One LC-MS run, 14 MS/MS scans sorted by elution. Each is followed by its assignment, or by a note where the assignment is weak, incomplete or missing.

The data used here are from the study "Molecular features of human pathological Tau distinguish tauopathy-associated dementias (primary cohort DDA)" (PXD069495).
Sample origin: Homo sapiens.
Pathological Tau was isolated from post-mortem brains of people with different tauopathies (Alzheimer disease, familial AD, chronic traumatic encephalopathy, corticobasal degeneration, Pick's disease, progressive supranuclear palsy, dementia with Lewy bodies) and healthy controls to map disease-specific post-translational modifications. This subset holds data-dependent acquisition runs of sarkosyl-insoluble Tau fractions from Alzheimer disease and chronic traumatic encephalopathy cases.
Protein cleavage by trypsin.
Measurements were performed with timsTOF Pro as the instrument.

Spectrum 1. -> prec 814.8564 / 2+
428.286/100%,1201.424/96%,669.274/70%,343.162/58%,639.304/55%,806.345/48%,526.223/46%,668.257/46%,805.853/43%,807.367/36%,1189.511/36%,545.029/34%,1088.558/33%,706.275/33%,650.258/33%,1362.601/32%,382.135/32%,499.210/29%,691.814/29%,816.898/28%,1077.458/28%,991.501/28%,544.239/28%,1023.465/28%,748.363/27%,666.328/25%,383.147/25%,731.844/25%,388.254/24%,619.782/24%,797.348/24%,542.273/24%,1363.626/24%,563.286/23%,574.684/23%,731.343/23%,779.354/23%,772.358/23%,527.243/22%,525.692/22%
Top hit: HEDGTQSDSEDPLAK
Match confidence: fairly confident, 90%
Also possible: none close
Ion assignments: 428.286 y4; 1362.601 y13; 382.135 b3 +HED; 668.257 b6 +GTQ; 1201.424 b11; 650.258 b6-H2O; 805.853 precursor-H2O++; 806.345 precursor-NH3++

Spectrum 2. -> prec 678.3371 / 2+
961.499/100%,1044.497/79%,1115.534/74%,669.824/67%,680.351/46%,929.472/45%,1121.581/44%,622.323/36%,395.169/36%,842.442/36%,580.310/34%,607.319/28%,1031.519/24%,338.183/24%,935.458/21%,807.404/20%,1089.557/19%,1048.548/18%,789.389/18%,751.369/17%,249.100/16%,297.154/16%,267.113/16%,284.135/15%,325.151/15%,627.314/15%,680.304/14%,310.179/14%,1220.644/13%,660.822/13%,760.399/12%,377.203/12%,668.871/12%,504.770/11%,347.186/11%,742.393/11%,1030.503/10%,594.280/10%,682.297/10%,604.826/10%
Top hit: (+42.01)-SHQPLSC(+71.04)LTEK
Match confidence: fairly confident, 90%
Also possible: none close
Ion assignments: 377.203 y3 +TEK; 751.369 y6 +SC(+71.04)L; 961.499 y8 +PL; 1089.557 y9 +Q; 267.113 b2 +(+42.01)-SH; 395.169 b3 +Q; 249.100 b2-H2O; 669.824 precursor-NH3++

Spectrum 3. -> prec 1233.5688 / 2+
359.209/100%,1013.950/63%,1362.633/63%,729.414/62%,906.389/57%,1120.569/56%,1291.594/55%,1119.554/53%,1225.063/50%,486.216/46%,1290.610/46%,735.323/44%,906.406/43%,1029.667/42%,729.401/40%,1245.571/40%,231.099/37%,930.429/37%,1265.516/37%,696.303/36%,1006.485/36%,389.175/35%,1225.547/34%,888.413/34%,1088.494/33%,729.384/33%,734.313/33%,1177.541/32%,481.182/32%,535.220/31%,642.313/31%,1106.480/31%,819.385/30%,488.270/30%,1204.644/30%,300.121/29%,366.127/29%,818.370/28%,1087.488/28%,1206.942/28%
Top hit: ESETSVTTAQAAGDPEYLEQPSR
Match confidence: tentative, 60%
Also possible: none close
Ion assignments: 359.209 y3 +PSR; 729.384 y6 +LEQ; 1290.610 y11; 734.313 b7; 906.406 b9 +TA; 1087.488 b11-H2O; 1088.494 b11-NH3; 1225.063 precursor-NH3++

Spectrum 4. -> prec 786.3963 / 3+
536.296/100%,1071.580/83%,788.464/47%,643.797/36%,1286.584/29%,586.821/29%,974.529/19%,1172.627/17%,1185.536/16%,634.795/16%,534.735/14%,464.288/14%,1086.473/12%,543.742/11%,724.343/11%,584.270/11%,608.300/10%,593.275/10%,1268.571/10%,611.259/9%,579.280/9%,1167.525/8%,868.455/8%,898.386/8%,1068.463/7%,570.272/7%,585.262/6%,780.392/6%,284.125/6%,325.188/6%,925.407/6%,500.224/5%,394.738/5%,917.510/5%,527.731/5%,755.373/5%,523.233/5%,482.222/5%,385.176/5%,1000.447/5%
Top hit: IEGC(+71.04)HIC(+71.04)TSVTPGEPQVFLGK
Match confidence: confident, 99%
Also possible: none close
Ion assignments: 464.288 y4; 788.464 y7 +PQV; 394.738 y7++; 917.510 y8 +E; 974.529 y9 +G; 1071.580 y10 +P; 536.296 y10++; 1172.627 y11 +T; 586.821 y11++; 611.259 b5; 724.343 b6 +I; 898.386 b7 +C(+71.04); 500.224 b8++ +T; 1086.473 b9 +S; 543.742 b9++; 1185.536 b10 +V; 593.275 b10++; 1286.584 b11 +T; 643.797 b11++; 1068.463 b9-H2O; 534.735 b9-H2O++; 1167.525 b10-H2O; 584.270 b10-H2O++; 1268.571 b11-H2O; 634.795 b11-H2O++; 780.392 precursor-H2O+++; 284.125 internal PGE; 325.188 internal PQV; 608.300 internal PGEPQV

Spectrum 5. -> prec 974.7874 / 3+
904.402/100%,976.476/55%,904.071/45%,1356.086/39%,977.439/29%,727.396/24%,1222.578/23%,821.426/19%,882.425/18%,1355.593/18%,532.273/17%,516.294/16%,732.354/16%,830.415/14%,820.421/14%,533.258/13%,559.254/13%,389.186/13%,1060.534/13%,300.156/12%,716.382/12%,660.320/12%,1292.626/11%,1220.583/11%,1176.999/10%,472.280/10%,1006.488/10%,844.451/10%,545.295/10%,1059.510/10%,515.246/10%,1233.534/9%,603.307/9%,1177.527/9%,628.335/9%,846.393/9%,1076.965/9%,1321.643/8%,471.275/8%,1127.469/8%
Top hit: VLPFNAETC(+71.04)NATGPDLEFSM(+15.99)HDGTIR
Match confidence: tentative, 60%
Also possible: none close
Ion assignments: 1321.643 y11; 846.393 y15++; 1233.534 y22++; 1355.593 y24++ +PF; 904.071 y24+++; 904.402 y24+++ isotope; 1356.086 y24++ isotope

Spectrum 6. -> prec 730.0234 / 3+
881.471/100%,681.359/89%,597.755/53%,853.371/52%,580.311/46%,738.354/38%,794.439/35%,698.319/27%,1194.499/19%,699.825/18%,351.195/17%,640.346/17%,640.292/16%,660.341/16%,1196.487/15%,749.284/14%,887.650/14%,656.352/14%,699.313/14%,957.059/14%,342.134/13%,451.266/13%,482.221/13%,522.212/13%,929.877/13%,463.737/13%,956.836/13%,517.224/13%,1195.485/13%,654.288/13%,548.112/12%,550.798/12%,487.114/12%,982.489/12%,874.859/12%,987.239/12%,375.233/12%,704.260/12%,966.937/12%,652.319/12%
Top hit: KEYAM(+15.99)VDPEDISITELYR
Match confidence: fairly confident, 90%
Also possible: none close
Ion assignments: 451.266 y3 +LYR; 580.311 y4 +E; 681.359 y5 +T; 794.439 y6 +I; 881.471 y7 +S; 738.354 b6; 853.371 b7 +D; 1194.499 b10 +PED; 597.755 b10++; 654.288 b11++ +I

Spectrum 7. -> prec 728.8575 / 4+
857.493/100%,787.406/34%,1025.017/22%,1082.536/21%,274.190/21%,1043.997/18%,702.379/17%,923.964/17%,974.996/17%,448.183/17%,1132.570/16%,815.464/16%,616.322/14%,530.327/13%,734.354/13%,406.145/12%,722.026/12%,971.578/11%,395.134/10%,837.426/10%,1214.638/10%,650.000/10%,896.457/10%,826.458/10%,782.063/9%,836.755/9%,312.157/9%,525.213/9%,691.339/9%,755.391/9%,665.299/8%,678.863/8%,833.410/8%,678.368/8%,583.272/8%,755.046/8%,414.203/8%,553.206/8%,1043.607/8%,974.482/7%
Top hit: GSSC(+71.04)FPVDTTGFC(+71.04)LHSAIYAARPDVR
Match confidence: fairly confident, 90%
Also possible: none close
Ion assignments: 274.190 y2 +VR; 678.368 y12++; 923.964 y16++; 616.322 y16+++; 974.482 y17++ +T; 650.000 y17+++; 1025.017 y18++ +T; 1082.536 y19++ +D; 722.026 y19+++; 755.046 y20+++ +V; 787.406 y21+++ +P; 406.145 b4; 553.206 b5 +F; 525.213 a5; 312.157 internal PVD

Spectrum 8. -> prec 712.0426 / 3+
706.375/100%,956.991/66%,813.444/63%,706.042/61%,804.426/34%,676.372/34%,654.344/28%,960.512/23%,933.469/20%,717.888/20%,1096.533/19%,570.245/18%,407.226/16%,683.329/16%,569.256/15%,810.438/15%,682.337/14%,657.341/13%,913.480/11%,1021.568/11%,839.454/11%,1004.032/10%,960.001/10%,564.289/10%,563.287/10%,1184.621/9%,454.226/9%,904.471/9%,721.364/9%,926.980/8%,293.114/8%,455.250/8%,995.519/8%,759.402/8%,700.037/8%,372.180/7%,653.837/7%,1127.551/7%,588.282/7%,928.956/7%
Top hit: QSLEELKPIYEQIC(+71.04)EIK
Match confidence: confident, 99%
Also possible: none close
Ion assignments: 563.287 y4; 676.372 y5 +I; 804.426 y6 +Q; 933.469 y7 +E; 1096.533 y8 +Y; 653.837 y10++ +PI; 717.888 y11++ +K; 960.001 y15++; 569.256 b5-H2O; 570.245 b5-NH3; 682.337 b6-H2O; 683.329 b6-NH3; 810.438 b7-H2O; 1021.568 b9-NH3; 1184.621 b10-NH3; 657.341 b11-NH3++; 721.364 b12-NH3++; 928.956 b15-H2O++; 706.042 precursor-H2O+++; 706.375 precursor-NH3+++; 293.114 internal YE

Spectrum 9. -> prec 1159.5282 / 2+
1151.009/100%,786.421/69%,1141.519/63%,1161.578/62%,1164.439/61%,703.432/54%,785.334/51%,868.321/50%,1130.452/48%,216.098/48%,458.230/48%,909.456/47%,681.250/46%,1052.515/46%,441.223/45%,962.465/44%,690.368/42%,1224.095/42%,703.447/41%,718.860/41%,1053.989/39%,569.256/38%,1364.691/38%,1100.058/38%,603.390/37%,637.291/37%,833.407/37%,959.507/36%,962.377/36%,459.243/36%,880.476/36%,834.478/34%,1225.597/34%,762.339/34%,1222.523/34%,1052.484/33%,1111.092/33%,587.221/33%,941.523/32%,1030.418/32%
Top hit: SQIEETDNMDFSSMTLTQIK
Match confidence: tentative, 60%
Also possible: none close
Ion assignments: 703.432 y6; 834.478 y7 +M; 216.098 b2 +SQ; 458.230 b4 +IE; 569.256 b5-H2O; 785.334 b7-H2O; 1030.418 b9-H2O; 1151.009 precursor-NH3++

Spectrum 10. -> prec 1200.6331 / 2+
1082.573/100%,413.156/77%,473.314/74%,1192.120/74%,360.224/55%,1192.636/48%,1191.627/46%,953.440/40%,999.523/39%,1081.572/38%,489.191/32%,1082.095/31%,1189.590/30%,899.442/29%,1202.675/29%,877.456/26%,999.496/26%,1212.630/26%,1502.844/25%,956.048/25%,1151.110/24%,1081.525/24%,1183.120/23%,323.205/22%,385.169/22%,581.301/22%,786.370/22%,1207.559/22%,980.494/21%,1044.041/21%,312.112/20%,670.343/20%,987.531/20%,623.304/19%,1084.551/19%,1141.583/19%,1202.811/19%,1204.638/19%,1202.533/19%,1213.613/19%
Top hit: THC(+71.04)PIYLVNVSSISAGDVIAAAK
Match confidence: fairly confident, 90%
Also possible: none close
Ion assignments: 360.224 y4; 473.314 y5 +I; 1081.572 y21++; 413.156 b3 +THC(+71.04); 623.304 b5 +PI; 786.370 b6 +Y; 899.442 b7 +L; 1141.583 y22-NH3++; 980.494 b8-H2O; 385.169 a3; 1191.627 precursor-H2O++; 1192.120 precursor-NH3++

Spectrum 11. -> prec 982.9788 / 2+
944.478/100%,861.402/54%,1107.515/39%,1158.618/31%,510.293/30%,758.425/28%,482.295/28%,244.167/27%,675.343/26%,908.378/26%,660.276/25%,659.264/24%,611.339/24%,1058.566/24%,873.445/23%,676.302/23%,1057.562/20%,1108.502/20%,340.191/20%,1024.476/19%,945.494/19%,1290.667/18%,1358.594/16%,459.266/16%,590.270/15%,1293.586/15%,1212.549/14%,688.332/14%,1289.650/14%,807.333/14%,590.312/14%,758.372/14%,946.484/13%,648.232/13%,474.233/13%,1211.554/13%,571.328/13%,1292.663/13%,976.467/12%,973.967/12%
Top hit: FLDGNEMTLADC(+71.04)NLLPK
Match confidence: fairly confident, 90%
Also possible: none close
Ion assignments: 244.167 y2 +PK; 758.425 y6; 873.445 y7 +D; 944.478 y8 +A; 1057.562 y9 +L; 1158.618 y10 +T; 1289.650 y11 +M; 676.302 b6; 807.333 b7 +M; 908.378 b8 +T; 758.372 y13-NH3++; 659.264 b6-NH3; 973.967 precursor-H2O++; 1058.566 y9 isotope

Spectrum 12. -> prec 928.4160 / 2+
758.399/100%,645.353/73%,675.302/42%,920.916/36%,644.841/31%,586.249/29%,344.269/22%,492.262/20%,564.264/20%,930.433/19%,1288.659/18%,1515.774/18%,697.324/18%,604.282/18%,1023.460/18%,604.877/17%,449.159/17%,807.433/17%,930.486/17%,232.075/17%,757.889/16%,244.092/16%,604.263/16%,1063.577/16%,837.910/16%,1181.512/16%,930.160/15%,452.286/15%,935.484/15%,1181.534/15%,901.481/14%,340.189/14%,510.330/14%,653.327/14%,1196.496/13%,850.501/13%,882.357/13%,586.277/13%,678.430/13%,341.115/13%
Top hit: LDLM(+15.99)DAGTDAMDVLM(+15.99)GR
Match confidence: leaning, 80%
Also possible: LDLM(+15.99)DAGTDAM(+15.99)DVLMGR, doubtful, 10%
These differ only in where the modification sits.
Ion assignments (best match): 492.262 y4; 1023.460 y9; 1181.534 y11 +GT; 604.263 b5; 675.302 b6 +A; 586.249 b5-H2O

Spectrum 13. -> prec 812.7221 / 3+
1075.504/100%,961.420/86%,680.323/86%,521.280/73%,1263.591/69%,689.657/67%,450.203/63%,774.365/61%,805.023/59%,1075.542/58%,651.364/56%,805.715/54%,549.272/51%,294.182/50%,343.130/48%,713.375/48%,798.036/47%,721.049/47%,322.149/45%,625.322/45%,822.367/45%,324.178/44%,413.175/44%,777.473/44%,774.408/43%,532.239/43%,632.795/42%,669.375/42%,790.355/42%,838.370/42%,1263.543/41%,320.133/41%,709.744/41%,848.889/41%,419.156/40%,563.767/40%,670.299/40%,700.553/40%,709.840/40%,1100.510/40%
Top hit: SQYGLPEDAIVYC(+71.04)NFNQLYK
Match confidence: tentative, 60%
Also possible: none close
Ion assignments: 1100.510 y8; 1263.591 y9 +Y; 549.272 b5; 961.420 b9; 419.156 b4-NH3; 532.239 b5-NH3

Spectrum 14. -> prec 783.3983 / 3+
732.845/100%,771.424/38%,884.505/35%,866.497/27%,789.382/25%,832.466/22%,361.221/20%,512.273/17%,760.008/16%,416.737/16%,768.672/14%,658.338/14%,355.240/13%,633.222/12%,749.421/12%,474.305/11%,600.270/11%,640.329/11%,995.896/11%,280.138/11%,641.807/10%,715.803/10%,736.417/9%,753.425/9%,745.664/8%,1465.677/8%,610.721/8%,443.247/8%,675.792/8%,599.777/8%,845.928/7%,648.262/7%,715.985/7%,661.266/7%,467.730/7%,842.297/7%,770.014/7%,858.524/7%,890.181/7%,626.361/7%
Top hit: DLTSIQLLPSGEM(+15.99)DPNFISVR
Match confidence: fairly confident, 90%
Also possible: none close
Ion assignments: 361.221 y3 +SVR; 474.305 y4 +I; 832.466 y7 +PNF; 416.737 y7++; 732.845 y13++; 789.382 y14++ +L; 845.928 y15++ +L; 658.338 b6; 771.424 b7 +L; 884.505 b8 +L; 675.792 y12-NH3++; 512.273 b5-H2O; 640.329 b6-H2O; 753.425 b7-H2O; 866.497 b8-H2O; 633.222 internal PSGEM(+15.99)D